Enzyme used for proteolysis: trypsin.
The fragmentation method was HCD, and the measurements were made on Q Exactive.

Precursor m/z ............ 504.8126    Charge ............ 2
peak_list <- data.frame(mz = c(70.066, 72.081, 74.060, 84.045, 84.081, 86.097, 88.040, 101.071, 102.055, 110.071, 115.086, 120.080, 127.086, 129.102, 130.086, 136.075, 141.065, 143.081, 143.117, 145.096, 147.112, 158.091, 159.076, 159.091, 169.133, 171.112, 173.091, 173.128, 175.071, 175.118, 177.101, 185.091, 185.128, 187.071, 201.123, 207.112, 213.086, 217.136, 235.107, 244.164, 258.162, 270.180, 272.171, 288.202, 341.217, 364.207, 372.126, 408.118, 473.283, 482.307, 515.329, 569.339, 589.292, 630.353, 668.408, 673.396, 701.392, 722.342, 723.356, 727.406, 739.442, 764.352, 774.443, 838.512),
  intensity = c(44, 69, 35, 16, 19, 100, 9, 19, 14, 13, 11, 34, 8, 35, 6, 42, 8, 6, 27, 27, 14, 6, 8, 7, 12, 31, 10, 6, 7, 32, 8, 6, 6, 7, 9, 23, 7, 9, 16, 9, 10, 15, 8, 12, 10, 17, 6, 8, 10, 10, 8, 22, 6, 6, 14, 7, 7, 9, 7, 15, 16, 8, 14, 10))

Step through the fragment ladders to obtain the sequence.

Converting the precursor at m/z 504.8126 (2+) to neutral mass gives 1007.611 Da.

y ladder, read from the C-terminal end, beginning with water plus a proton (19.018):
y1 175.118: +156.100 = R
y2 288.202: +113.084 = L/I
y4 482.307: +194.105 = maybe P + P
y5 569.339: +87.032 = S
y6 668.408: +99.069 = V
y7 739.442: +71.034 = A
y8 838.512: +99.070 = V
Spacing between the final y ion and MH+: 170.11 = a mass that would fit A + V, or G + L/I

The b ladder begins at 1.007 (a proton) and is read from the N-terminus:
b2 171.112: +170.105 = a mass that would fit A + V, or G + L/I
b3 270.180: +99.068 = V
b4 341.217: +71.037 = A

So far the sequence reads <170.105>VAVS<194.105>LR, with masses in place of the unread parts. Read L as L or I.

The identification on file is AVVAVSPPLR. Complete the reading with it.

- AV: calculated 170.106, observed 170.105
- PP: calculated 194.106, observed 194.105
Its calculated mass is 1007.613 Da, and the precursor gives 1007.611.

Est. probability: 99%
Fragment assignments: y1+ at 175.118 | y2+ at 288.202 | y4+ at 482.307 | y5+ at 569.339 | y6+ at 668.408 | y7+ at 739.442 | y8+ at 838.512 | b2+ at 171.112 | b3+ at 270.180 | b4+ at 341.217 | y1-NH3+ at 158.091 | a2+ at 143.117 | int. SP at 185.091 | imm. P at 70.066 | imm. V at 72.081 | imm. L/I at 86.097